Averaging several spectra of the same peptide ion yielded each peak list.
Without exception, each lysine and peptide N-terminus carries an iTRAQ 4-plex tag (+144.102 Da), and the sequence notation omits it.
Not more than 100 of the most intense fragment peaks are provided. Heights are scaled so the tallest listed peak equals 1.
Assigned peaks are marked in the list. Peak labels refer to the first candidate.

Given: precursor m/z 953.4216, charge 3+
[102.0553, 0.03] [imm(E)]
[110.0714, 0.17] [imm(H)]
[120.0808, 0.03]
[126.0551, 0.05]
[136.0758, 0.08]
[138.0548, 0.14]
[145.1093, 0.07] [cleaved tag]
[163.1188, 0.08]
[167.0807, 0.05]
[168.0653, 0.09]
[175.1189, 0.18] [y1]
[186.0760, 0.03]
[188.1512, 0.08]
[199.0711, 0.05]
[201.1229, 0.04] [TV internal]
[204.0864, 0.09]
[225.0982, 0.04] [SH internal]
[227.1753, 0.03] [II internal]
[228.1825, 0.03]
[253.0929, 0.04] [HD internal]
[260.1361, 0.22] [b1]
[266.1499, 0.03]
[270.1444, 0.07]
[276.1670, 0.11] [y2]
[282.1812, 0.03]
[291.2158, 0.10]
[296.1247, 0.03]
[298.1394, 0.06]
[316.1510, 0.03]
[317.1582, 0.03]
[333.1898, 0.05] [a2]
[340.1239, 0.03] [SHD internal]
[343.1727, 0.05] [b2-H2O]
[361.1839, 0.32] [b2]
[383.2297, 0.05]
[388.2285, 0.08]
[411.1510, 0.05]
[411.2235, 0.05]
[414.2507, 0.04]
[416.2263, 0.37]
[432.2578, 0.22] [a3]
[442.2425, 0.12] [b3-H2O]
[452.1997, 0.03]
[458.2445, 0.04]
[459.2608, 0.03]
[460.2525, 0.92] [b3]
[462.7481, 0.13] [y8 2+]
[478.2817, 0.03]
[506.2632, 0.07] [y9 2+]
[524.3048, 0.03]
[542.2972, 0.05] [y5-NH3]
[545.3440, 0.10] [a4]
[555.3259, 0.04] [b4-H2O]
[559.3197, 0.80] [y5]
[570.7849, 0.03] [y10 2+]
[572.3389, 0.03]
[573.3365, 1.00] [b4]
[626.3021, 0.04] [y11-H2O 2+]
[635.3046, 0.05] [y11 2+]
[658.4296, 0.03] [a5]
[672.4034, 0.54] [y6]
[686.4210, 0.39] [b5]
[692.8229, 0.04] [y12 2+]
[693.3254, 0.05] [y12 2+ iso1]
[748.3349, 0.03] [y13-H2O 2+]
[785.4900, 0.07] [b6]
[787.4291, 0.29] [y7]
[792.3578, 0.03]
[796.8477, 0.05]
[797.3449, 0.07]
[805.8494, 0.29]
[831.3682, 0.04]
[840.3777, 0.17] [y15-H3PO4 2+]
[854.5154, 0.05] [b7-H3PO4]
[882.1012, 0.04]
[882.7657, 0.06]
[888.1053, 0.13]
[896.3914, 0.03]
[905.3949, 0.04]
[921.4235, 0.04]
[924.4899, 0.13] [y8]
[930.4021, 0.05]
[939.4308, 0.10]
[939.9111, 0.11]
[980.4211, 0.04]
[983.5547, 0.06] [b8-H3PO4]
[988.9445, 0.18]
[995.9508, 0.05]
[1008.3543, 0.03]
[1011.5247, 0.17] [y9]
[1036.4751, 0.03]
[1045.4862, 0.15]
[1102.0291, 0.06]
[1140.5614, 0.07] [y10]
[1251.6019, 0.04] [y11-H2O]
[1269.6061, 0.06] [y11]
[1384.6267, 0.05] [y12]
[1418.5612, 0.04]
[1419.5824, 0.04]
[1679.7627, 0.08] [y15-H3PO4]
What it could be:
- DTVIIVS(ph)EPS(ph)EDEESHDLPSVTR (99%)
Modified residues: phosphorylation on S7 and phosphorylation on S10 | Molecular formula: C111[13C]3H186N29[15N]O51P2 | Monoisotopic mass: 2857.2429 Da | Bond coverage: 16 of 22 | Source protein: SWI/SNF-related matrix-associated actin-dependent regulator of chromatin subfamily A containing DEAD/H box 1 (Smarcad1, Q04692) | Position in protein: 118-140 | Species: Mus musculus

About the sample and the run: The sample material stems from Mus musculus. Fragmentation | HCD.